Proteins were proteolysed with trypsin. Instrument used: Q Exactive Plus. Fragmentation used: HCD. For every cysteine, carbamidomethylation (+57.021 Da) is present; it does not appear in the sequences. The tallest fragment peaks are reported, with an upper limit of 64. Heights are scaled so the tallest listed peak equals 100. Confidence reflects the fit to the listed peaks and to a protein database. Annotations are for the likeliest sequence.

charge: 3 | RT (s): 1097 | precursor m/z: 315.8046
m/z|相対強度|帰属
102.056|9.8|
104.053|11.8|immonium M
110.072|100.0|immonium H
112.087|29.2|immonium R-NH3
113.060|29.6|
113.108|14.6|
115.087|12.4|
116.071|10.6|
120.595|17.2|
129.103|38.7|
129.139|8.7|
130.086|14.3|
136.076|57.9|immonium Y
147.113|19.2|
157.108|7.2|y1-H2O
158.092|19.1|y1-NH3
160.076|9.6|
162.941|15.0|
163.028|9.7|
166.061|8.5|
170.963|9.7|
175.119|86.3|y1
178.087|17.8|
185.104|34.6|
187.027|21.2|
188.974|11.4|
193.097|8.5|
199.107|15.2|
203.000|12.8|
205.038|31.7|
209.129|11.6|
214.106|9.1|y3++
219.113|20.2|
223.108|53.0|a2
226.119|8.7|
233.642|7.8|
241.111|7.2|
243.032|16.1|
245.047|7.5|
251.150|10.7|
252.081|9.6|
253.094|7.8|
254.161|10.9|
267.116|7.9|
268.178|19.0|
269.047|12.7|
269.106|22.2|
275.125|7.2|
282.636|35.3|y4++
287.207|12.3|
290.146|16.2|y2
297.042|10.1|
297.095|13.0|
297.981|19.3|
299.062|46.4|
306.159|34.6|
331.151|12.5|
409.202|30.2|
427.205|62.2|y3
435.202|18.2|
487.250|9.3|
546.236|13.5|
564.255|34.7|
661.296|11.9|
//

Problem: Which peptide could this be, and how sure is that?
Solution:
#1 SYMHHDR, 0.95